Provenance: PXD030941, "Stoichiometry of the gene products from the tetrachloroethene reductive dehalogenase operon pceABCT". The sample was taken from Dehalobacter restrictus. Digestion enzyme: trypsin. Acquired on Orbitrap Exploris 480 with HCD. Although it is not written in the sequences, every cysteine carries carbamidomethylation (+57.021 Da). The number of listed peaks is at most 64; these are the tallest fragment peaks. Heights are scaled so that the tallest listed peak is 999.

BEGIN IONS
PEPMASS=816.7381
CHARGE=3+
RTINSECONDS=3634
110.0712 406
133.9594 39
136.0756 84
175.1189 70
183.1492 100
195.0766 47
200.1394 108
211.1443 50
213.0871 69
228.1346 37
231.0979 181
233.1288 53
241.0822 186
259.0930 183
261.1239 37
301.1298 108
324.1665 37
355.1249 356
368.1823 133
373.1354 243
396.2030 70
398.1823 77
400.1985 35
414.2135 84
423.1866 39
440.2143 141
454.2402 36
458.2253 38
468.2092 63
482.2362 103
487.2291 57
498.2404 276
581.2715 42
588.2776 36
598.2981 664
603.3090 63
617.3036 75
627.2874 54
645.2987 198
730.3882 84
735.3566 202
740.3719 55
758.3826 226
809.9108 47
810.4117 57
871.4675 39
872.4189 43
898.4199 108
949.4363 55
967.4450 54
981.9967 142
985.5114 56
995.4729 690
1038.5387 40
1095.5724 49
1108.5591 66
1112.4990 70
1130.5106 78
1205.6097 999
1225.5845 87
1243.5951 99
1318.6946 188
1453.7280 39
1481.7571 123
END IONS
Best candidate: EENIGTSVHYIPLPYHPYYR - 99%
Modifications: none
Theoretical neutral mass: 2447.1910 Da
Precursor mass error: +0.6 ppm
Matched intensity: 82%
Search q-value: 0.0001
Protein match: Aminotransferase class I/II-fold pyridoxal phosphate-dependent enzyme (GQ588_13320, A0A857DLR6)
Location: 320-339
Residues whose order the peaks leave open: G5-V8, P17-Y19
What each peak is: 110.0712: Imm-H, 136.0756: Imm-Y, 175.1189: y1, 183.1492: int. IP-CO, 200.1394: int. NI-CO, 211.1443: int. IP, 228.1346: int. NI, 231.0979: a2, 233.1288: int. PY-CO, 241.0822: b2-H2O, 259.0930: b2, 261.1239: int. PY, 301.1298: int. HY, 324.1665: int. SVH, 355.1249: b3-H2O, 368.1823: y5^2, 373.1354: b3, 398.1823: int. PYH, 400.1985: int. VHY, 414.2135: int. HYI, 468.2092: b4-H2O, 487.2291: int. SVHY, 498.2404: y7^2, 581.2715: y4-NH3, 598.2981: y4, 603.3090: y9^2, 735.3566: y5, 809.9108: y12^2, 810.4117: y12^2+i, 898.4199: y6, 949.4363: b9-H2O, 967.4450: b9, 981.9967: y16^2, 995.4729: y7, 1038.5387: y17^2, 1108.5591: y8, 1112.4990: b10-H2O, 1130.5106: b10, 1205.6097: y9, 1225.5845: b11-H2O, 1243.5951: b11, 1318.6946: y10, 1453.7280: b13, 1481.7571: y11